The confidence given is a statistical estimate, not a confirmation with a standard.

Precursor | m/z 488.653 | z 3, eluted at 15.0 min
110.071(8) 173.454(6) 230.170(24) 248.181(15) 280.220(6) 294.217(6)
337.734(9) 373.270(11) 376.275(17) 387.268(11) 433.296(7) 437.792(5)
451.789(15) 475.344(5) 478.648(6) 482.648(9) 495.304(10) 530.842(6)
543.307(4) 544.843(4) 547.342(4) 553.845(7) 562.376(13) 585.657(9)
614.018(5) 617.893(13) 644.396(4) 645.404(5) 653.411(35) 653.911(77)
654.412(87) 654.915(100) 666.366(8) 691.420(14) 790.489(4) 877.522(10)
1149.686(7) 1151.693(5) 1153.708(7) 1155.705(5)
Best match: [TMT6plex]-K[TMT6plex]SVESVK[TMT6plex]
Reliability: 0.99
Chemical formula: C57[13C]12H121N12[15N]3O18; Calculated monoisotopic mass: 1462.9328 Da; Cleavages seen: 6 of 6; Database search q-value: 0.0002; From protein: Calcium-binding tyrosine phosphorylation-regulated protein (CABYR, O75952); Residues: 358-364; Protein's organism: Homo sapiens; Neutral mass: 1462.937 Da
Fragment ions:
ion	m/z
cleaved tag	230.170
b1++	294.217
b2++	337.734
y1+	376.275
b3++	387.268
b4++	451.789
y2+	475.344
parent-H2O+++	482.648
b5++	495.304
b6++	544.843
y3+	562.376
y4+	691.420
y5+	790.489
y6+	877.522

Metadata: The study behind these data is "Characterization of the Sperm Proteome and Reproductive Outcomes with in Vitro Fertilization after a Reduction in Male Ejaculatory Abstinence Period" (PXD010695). Sample organism: Homo sapiens. Sample details: material: sperm from semen; clinical group: normal. Peptides were generated by digestion with trypsin. Acquired on Orbitrap Fusion with HCD.